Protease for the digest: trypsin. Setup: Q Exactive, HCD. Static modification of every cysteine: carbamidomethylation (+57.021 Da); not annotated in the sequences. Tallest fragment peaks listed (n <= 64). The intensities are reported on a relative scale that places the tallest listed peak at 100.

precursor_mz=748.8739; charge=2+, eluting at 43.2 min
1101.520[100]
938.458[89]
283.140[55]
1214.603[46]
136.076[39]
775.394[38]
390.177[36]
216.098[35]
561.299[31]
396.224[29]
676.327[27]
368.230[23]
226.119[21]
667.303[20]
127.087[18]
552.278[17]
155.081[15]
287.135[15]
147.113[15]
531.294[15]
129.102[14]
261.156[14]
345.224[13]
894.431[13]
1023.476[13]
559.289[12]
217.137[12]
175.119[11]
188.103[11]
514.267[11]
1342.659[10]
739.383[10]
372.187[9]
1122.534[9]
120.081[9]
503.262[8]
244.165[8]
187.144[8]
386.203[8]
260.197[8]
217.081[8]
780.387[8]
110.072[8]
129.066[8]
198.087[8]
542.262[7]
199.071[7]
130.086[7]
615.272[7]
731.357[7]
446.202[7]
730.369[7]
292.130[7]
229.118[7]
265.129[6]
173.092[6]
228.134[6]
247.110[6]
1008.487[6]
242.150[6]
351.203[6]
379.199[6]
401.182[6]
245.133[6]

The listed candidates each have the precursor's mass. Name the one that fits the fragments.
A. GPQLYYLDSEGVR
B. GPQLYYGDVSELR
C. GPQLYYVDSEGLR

Chosen: C (GPQLYYVDSEGLR). Ion types: b and y; matched: 10 for A, 10 for B and 14 for C.

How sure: very strong, 99%
What each peak is: a2 at 127.087, immonium Y at 136.076, b2 at 155.081, y1 at 175.119, int. SE-H2O at 199.071, int. SE at 217.081, int. PQ at 226.119, int. QL at 242.150, b3-H2O at 265.129, b3 at 283.140, y3 at 345.224, a4 at 368.230, b4-NH3 at 379.199, b4 at 396.224, a5 at 531.294, b5-NH3 at 542.262, b5 at 559.289, y5 at 561.299, y6 at 676.327, y7 at 775.394, y8 at 938.458, b9 at 1023.476, y9 at 1101.520, y10 at 1214.603, y11 at 1342.659